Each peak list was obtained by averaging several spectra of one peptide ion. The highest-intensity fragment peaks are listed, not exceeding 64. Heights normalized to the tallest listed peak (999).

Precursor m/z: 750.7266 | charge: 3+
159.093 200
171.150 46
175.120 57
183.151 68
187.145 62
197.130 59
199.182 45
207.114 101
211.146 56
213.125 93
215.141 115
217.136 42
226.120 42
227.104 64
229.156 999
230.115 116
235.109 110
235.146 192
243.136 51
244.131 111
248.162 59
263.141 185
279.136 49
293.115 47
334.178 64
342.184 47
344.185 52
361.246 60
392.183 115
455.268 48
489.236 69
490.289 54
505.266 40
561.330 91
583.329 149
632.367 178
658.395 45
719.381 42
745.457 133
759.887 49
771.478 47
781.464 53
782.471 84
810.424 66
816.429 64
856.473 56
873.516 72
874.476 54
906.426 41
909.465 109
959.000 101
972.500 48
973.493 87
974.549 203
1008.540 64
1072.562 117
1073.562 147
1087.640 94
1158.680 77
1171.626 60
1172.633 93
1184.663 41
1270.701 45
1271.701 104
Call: VYELAGDSAWALTQLAAELTK, 0.99
Modified residues: none | Calculated mass: 2249.1580 Da | Backbone bonds with an ion: 14 of 20 | Order not shown by the fragments: V1-Y2, A5-A9, T20-K21
Identified fragments:
immonium W 159.093
a2 235.146
y2 248.162
b2 263.141
ELT internal 344.185
y3 361.246
b3 392.183
y4 490.289
b4 505.266
y5 561.330
y6 632.367
y7 745.457
y8-NH3 856.473
y8 873.516
b9 906.426
y9 974.549
y10 1087.640
y11 1158.680

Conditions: The sample originates from Escherichia coli. Fragment ions were generated by HCD.